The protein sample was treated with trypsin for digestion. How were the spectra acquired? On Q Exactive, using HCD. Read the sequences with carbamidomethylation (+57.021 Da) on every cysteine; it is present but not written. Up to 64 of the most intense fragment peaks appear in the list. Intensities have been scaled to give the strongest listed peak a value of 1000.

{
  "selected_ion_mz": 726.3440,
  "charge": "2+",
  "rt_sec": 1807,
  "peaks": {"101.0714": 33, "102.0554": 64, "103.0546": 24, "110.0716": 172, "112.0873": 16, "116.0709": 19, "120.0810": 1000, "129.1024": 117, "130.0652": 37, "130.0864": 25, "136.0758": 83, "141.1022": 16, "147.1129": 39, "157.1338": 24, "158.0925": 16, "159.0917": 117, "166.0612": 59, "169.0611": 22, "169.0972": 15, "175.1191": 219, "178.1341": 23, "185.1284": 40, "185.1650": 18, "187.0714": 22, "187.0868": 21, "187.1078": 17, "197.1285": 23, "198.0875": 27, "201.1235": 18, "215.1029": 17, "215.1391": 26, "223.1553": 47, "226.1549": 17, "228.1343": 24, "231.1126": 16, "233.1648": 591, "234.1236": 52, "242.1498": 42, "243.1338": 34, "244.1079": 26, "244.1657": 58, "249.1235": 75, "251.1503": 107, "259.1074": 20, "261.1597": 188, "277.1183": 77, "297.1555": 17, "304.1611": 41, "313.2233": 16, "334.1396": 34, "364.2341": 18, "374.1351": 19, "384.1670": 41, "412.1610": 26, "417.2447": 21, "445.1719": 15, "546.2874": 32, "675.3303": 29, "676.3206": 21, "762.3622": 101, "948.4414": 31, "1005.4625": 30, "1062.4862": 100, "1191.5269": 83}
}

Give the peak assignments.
{"y1": 175.1191, "y2": 304.1611, "y3": 417.2447, "y4": 546.2874, "y5": 675.3303, "y6": 762.3622, "y7": 948.4414, "y8": 1005.4625, "y9": 1062.4862, "y10": 1191.5269, "b2": 261.1597, "y1-17": 158.0925, "a2": 233.1648, "internal-EG-18": 169.0611, "internal-EG": 187.0714, "internal-EI-28": 215.1391, "internal-EI": 243.1338, "internal-GW": 244.1079, "internal-FE-28": 249.1235, "internal-FE-18": 259.1074, "internal-FE": 277.1183, "internal-FEG": 334.1396, "imm(E)": 102.0554, "imm(R-17)": 112.0873, "imm(F)": 120.0810, "imm(W)": 159.0917}

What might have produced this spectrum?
{"LFEGGWSEEIER": "99%"}

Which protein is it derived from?
ADP-ribose pyrophosphatase (nudF, A0ABD4QSU0), residues 40 to 51; number of other genes with the same peptide: 2.